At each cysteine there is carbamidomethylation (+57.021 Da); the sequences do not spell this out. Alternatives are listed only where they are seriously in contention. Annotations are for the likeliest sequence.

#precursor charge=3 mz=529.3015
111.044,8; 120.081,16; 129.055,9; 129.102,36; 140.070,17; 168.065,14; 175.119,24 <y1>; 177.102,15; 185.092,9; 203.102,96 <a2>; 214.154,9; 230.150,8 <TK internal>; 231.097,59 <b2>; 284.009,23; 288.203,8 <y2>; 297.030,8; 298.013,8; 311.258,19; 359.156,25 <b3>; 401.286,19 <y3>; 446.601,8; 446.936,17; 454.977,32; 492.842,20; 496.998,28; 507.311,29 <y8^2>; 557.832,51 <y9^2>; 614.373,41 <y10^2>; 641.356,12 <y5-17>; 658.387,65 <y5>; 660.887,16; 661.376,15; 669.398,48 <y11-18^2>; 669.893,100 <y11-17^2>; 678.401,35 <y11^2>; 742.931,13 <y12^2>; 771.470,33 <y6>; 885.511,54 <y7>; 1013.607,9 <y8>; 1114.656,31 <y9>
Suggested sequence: TEQITKNIQELLR [99%]
Modifications: none
Theoretical neutral mass: 1584.8835 Da
Precursor error: -0.5 ppm
Explained intensity: 70%
Cleavages seen: 11 of 12
Source protein: ARF GTPase-activating protein GIT2 (GIT2, Q14161)
Residues: 647-659
Taxon: Homo sapiens
Neutral mass: 1584.883 Da
Order not shown by the fragments: Q9-E10

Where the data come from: Origin (species): Homo sapiens. Enzymatic digestion was performed using trypsin. The method of fragmentation was HCD.